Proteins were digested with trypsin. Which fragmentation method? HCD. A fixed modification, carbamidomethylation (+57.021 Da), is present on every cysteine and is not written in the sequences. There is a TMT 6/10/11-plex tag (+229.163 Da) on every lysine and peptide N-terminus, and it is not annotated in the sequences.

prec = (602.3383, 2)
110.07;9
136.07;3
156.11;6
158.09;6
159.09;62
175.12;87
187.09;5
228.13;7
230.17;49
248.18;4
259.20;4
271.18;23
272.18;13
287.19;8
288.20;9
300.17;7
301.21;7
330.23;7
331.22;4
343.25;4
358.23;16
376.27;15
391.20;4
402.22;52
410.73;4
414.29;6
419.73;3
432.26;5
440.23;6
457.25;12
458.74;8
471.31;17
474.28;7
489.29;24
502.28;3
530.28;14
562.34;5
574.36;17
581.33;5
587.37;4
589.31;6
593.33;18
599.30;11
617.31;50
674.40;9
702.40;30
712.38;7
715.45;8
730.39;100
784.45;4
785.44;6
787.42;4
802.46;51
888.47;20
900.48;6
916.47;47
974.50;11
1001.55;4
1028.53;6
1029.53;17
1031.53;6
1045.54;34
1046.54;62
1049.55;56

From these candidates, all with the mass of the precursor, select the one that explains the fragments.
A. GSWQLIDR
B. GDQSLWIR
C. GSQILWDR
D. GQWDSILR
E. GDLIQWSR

Answer: B
Tally of matched b and y ions: 2 for A, 12 for B, 5 for C, 4 for D and 4 for E.

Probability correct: 0.99
Labelled peaks: y1-NH3 (158.09); imm(W) (159.09); y1 (175.12); intact tag (230.17); a1 (259.20); y2-NH3 (271.18); int(LW-CO) (272.18); b1 (287.19); y2 (288.20); int(LW) (300.17); b2 (402.22); y3-NH3 (457.25); y3 (474.28); a3 (502.28); b3 (530.28); y4 (587.37); a4 (589.31); prec-H2O++ (593.33); b4-H2O (599.30); b4 (617.31); y5 (674.40); a5 (702.40); b5-H2O (712.38); b5 (730.39); y6-H2O (784.45); y6 (802.46); a6 (888.47); b6 (916.47)